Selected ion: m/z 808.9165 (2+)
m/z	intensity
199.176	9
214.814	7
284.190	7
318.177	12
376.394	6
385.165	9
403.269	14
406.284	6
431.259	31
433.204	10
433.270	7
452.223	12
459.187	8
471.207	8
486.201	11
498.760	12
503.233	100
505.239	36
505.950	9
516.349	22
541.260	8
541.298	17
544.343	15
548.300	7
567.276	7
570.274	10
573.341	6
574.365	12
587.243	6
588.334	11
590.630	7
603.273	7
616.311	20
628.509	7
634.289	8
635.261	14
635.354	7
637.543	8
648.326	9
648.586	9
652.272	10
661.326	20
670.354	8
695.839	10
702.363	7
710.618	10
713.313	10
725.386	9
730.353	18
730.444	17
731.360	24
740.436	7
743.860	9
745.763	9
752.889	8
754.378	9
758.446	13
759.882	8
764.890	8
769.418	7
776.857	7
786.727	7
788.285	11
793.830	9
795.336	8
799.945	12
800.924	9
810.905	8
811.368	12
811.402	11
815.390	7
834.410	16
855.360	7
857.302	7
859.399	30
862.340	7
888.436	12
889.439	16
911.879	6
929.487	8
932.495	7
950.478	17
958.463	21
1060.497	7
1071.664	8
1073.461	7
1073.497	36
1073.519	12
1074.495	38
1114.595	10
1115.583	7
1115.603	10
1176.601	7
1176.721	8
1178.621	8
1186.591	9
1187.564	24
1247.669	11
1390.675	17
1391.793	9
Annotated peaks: 503.233 y4 | 616.311 y5 +I | 730.353 y6 +N | 859.399 y7 +E | 958.463 y8 +V | 1073.497 y9 +D | 1186.591 y10 +L | 1390.675 y12 +GF | 695.839 y12(2+) | 284.190 b3 +LLG | 431.259 b4 +F | 544.343 b5 +L | 758.446 b7 +DV | 1114.595 b10 +ENI | 486.201 y4-NH3 | 743.860 y13-NH3(2+) | 740.436 b7-H2O | 199.176 a2 | 516.349 a5 | 730.444 a7 | 318.177 int. LGF | 433.204 int. GFLD | 1074.495 y9+i | 1115.603 b10+i
Likeliest peptide: LLGFLDVENIPC[+57.0215]AR
Probability correct: 0.99
Modifications: carbamidomethylation on C12; Formula: C72H117N19O21S; Mass error: -12.8 ppm; Matched intensity: 39%; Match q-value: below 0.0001; Neutral mass: 1615.818 Da

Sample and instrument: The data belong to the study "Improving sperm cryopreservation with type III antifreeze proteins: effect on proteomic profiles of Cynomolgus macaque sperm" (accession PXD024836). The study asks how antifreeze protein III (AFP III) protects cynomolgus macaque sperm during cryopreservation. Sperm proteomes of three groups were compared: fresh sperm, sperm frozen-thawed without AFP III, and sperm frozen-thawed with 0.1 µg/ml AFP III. The sample: organism: Macaca fascicularis; material: sperm. The peptides result from digestion with trypsin. Mass spectrometer used: timsTOF Pro.